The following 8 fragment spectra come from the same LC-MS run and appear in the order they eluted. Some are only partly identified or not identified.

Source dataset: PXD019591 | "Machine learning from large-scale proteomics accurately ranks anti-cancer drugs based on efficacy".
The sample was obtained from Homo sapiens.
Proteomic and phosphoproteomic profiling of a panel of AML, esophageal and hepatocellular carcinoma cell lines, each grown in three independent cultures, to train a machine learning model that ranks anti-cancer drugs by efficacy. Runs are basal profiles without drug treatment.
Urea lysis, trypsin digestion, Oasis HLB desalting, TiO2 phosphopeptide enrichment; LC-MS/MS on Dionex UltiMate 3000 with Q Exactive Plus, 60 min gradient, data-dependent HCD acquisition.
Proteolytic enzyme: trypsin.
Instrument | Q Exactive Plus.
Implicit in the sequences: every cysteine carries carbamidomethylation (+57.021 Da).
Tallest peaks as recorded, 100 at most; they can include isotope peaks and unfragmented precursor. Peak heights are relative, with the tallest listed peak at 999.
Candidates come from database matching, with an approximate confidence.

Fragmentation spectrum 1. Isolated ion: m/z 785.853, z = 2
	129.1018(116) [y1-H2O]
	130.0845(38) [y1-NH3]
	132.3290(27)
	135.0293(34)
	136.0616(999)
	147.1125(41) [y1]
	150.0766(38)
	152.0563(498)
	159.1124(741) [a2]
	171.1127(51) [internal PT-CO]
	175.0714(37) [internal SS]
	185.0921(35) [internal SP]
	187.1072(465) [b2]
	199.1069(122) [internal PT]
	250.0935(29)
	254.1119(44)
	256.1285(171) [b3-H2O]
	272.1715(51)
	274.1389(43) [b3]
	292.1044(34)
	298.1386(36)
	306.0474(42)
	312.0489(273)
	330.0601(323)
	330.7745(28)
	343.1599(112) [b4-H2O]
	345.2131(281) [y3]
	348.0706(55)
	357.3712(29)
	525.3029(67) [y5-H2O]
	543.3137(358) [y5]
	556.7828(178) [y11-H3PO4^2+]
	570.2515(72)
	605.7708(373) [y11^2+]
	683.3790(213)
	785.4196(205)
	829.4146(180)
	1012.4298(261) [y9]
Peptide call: SVSSPTSSNT(+79.97)PTPTK
How sure: 0.50
Other candidates: SVSSPTSS(+79.97)NTPTPTK 0.25; SVSSPTS(+79.97)SNTPTPTK 0.20
Positional isomers that this scan does not fully resolve.
From protein: Cytospin-B (SPECC1, Q5M775)

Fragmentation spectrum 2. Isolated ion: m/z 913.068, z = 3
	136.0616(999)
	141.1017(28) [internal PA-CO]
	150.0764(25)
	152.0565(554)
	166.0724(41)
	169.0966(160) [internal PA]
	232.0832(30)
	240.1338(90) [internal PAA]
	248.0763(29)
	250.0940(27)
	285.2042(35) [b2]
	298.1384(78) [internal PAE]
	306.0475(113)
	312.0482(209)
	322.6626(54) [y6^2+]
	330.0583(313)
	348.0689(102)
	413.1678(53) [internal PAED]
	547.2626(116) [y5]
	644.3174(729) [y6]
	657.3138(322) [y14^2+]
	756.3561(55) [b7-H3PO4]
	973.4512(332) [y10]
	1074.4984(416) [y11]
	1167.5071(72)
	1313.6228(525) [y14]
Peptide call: RKSEDGT(+79.97)PAEDGTPAATGGSQPPSMGR
How sure: 0.35
Other candidates: RKSEDGTPAEDGT(+79.97)PAATGGSQPPSMGR 0.30; RKS(+79.97)EDGTPAEDGTPAATGGSQPPSMGR 0.20
Positional isomers that this scan does not fully resolve.
From protein: Myb-binding protein 1A (MYBBP1A, Q9BQG0)

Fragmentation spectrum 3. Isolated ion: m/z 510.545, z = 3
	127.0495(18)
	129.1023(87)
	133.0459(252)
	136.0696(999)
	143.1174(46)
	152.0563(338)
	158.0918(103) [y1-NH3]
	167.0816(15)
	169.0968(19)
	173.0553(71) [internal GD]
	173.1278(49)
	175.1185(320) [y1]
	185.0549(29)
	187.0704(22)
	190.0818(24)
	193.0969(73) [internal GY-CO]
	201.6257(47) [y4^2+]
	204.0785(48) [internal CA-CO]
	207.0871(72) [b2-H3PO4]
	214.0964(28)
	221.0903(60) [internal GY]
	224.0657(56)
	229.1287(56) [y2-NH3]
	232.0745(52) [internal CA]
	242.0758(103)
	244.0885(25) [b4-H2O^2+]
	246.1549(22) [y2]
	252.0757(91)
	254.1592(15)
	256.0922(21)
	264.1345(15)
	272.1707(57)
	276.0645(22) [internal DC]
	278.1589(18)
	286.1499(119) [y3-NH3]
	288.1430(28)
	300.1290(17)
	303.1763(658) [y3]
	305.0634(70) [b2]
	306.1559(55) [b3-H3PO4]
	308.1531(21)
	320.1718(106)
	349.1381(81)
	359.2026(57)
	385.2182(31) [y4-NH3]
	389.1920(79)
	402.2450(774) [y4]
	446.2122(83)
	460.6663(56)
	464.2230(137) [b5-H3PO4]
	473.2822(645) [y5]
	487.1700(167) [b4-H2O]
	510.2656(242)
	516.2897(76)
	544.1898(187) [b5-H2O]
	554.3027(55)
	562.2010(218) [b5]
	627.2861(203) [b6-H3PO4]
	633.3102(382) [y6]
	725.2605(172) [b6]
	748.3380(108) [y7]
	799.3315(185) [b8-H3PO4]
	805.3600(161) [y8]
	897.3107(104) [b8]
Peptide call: HS(+79.97)VTGYGDCAVGAR
How sure: 0.99
Mods: phosphorylation on S2
Elemental formula: C59H93N20O24PS
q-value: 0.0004
From protein: LIM domain-containing protein ajuba (AJUBA, Q96IF1)
Stretches of unproven order: H1-S2, V3-G5

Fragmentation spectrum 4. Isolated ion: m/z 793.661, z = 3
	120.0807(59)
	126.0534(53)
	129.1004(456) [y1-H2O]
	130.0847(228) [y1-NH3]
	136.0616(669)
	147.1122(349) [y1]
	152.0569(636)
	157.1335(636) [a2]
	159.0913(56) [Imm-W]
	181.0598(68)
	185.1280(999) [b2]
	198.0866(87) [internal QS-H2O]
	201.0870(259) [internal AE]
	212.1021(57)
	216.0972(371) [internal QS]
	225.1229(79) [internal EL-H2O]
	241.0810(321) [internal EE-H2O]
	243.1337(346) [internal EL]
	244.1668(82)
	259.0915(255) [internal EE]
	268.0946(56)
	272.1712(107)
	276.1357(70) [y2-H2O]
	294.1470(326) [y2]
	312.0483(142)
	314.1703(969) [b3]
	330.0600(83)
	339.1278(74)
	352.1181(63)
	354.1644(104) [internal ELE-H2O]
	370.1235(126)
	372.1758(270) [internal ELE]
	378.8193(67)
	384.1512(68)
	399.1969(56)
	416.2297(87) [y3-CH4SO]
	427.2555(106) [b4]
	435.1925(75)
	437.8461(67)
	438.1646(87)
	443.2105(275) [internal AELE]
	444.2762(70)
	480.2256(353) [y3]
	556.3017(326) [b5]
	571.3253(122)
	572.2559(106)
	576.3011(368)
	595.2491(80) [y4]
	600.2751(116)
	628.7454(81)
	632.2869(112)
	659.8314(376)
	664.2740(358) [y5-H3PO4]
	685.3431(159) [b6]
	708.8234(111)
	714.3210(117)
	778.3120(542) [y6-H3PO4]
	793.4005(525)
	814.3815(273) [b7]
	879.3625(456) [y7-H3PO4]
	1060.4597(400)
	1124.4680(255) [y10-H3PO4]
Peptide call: IAELEEEQSQGSTTNS(+79.97)DWM(+15.99)K
How sure: 0.98
Mods: phosphorylation on S16 and oxidation on M19
Elemental formula: C94H148N25O43PS
From protein: Microtubule-associated protein 1B (MAP1B, P46821)
Stretches of unproven order: I1-A2, Q8-S16

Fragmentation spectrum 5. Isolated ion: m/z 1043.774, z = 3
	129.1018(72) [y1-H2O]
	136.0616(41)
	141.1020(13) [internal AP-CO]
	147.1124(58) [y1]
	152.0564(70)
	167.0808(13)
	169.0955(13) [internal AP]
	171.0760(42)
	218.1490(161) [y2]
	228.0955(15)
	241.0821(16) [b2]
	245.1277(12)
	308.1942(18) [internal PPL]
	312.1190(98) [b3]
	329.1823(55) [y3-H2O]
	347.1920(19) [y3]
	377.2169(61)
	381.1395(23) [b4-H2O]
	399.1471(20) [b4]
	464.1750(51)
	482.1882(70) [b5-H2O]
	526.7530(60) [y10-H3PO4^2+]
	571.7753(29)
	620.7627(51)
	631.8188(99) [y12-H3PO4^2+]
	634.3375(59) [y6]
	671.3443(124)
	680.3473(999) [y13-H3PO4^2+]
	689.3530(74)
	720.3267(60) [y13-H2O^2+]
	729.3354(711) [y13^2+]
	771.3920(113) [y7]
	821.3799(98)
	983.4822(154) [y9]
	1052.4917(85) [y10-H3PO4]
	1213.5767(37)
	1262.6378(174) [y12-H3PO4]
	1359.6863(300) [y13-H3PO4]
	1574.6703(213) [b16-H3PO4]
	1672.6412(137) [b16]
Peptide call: (-17.03)-QEASTGQS(+79.97)PEDHASLAPPLS(+79.97)PDHSSLEAK
How sure: 0.55
Other candidates: (-17.03)-QEASTGQSPEDHAS(+79.97)LAPPLS(+79.97)PDHSSLEAK 0.20; (-17.03)-QEAST(+79.97)GQSPEDHASLAPPLS(+79.97)PDHSSLEAK 0.10; other 0.15
Positional isomers that this scan does not fully resolve.
From protein: Nestin (NES, P48681)

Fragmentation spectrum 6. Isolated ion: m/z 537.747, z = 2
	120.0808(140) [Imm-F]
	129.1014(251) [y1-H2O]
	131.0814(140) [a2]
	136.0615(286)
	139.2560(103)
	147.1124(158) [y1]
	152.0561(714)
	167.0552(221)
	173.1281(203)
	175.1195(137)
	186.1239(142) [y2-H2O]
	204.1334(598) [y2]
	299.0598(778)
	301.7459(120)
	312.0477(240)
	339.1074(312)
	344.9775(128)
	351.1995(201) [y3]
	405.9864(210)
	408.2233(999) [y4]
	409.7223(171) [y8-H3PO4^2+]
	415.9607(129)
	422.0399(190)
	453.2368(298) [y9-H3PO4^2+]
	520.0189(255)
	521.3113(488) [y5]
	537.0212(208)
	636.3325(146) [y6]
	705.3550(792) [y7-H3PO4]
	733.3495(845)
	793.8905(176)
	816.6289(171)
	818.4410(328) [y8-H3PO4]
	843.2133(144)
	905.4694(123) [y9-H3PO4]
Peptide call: ASLS(+79.97)DIGFGK
How sure: 0.98
Mods: phosphorylation on S4
Elemental formula: C44H72N11O18P
From protein: Cyclin-dependent kinase 18 (CDK18, Q07002)
Stretches of unproven order: A1-S4

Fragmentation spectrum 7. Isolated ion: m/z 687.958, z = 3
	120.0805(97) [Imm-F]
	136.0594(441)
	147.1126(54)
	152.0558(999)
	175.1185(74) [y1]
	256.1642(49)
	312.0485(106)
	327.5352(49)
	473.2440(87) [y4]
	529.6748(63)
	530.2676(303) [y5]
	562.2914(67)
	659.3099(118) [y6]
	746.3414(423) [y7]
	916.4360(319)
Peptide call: FS(+79.97)LCSDNLEGISEGPSNR
How sure: 0.45
Other candidates: FSLCS(+79.97)DNLEGISEGPSNR 0.40
Positional isomers that this scan does not fully resolve.
From protein: GTPase-activating protein and VPS9 domain-containing protein 1 (GAPVD1, Q14C86)

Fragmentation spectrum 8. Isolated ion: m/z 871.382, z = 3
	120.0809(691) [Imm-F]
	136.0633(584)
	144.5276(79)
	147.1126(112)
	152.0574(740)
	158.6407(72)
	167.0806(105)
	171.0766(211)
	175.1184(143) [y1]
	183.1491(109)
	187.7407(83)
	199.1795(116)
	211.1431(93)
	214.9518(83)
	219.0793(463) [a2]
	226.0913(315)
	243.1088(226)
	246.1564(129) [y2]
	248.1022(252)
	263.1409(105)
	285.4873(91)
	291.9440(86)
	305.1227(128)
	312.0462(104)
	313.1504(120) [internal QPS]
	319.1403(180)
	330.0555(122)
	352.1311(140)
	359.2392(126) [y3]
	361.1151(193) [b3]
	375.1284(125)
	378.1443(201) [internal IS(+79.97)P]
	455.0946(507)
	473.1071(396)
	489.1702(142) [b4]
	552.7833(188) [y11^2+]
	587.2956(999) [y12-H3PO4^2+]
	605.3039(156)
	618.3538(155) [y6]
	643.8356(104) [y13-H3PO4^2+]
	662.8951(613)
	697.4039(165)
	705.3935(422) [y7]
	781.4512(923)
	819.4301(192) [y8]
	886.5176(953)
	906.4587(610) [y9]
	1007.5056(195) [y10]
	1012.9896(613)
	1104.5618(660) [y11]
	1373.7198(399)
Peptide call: DMNQPSSSFFSIS(+79.97)PTSNSSATIAR
How sure: 0.95
Mods: phosphorylation on S13
Elemental formula: C106H167N30O43PS
From protein: Double-stranded RNA-binding protein Staufen homolog 2 (STAU2, Q9NUL3)
Stretches of unproven order: D1-N3, P5-S13, S19-T21